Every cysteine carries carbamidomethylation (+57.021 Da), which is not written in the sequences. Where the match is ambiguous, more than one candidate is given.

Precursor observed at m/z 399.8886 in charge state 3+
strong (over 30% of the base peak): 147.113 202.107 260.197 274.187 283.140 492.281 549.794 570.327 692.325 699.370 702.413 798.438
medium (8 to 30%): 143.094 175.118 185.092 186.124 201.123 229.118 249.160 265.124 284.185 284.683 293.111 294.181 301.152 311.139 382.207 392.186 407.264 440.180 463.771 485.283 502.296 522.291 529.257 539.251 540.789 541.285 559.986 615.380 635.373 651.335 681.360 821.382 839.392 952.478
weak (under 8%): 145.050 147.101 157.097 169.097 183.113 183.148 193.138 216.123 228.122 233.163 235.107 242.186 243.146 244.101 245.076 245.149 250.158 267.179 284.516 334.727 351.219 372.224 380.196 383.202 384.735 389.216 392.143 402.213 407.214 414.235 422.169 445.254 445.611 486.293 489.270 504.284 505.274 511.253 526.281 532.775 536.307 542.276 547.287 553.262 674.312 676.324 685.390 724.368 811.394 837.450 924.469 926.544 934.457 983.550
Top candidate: VN(+0.98)GKVEYFLK
Confidence: 0.99
Calculated mass: 1196.6441 Da; Precursor mass error: -0.1 ppm; Bond coverage: 9 of 9; Taxon: Homo sapiens; Measured neutral mass: 1196.644 Da; Residues the ladder does not order: none
Peak labels: 549.794 is y9^2+; 798.438 is y6; 699.370 is y5; 147.113 is y1; 260.197 is y2; 570.327 is y4; 492.281 is y8^2+; 407.264 is y3; 541.285 is y9-NH3^2+; 186.124 is int GK; 201.123 is int VE-CO; 440.180 is int EYF; 540.789 is y9-H2O^2+; 229.118 is int VE; 382.207 is b4-H2O; 311.139 is int YF; 301.152 is int N(+0.98)GK; 463.771 is y7^2+; 539.251 is int VEYF; 293.111 is int EY; 681.360 is y5-H2O; 242.186 is y2-H2O; 983.550 is y8; 553.262 is int EYFL; 414.235 is int GKVE; 526.281 is b9^2+; 422.169 is int EYF-H2O

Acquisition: Species: Homo sapiens. The sample: strain: NB4; material: cells; medium: RPMI-1640; method: label-free nanoLC-MS/MS, Q Exactive, Top10 HCD. Fragmentation method: HCD.